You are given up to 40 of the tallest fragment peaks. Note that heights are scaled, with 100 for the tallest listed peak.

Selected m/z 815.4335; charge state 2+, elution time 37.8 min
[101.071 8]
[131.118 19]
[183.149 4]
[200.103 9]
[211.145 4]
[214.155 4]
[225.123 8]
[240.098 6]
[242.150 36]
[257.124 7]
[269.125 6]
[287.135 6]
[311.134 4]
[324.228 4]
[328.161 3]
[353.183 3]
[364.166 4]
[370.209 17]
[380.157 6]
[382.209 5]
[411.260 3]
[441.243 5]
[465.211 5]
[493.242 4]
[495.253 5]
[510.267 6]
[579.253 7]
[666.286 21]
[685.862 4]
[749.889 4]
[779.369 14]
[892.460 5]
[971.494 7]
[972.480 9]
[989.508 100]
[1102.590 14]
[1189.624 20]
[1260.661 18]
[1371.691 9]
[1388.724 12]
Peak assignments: y3 = 364.166; y4 = 465.211; y5 = 579.253; y6 = 666.286; y7 = 779.369; y8 = 892.460; y9 = 989.508; y9++ = 495.253; y10 = 1102.590; y11 = 1189.624; y12 = 1260.661; y13 = 1388.724; b2 = 242.150; b3 = 370.209; b4 = 441.243; y9-H2O = 971.494; y9-NH3 = 972.480; y13-NH3 = 1371.691; y13-H2O++ = 685.862; y14-H2O++ = 749.889; b2-NH3 = 225.123; b3-NH3 = 353.183; b5-H2O = 510.267; a2 = 214.155; int. LP-CO = 183.149; int. QA = 200.103; int. LP = 211.145; int. QQ = 257.124; int. QAS-H2O = 269.125; int. QAS = 287.135; int. LPL = 324.228; int. QQA = 328.161; int. SLPL = 411.260; immonium Q = 101.071
Rank 1: LQQASLPLLSNTNCK
Probability correct: 0.99
Modified residues: none
Theoretical neutral mass: 1628.8556 Da
Precursor error: -1.9 ppm
Intensity explained: 90%
Neutral mass: 1628.852 Da

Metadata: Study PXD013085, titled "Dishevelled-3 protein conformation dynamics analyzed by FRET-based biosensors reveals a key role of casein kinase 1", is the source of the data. This one is from Homo sapiens. Conditions of this sample: strain: HEK293; material: immunoprecipitated FLAG-DVL3 gel band from cells; genotype: FLAG-DVL3 overexpression; extract: TiO2 phosphopeptide enrichment; method: nanoLC-MS/MS DDA HCD, 65 min gradient. The digest was prepared with trypsin. Frag. method: HCD.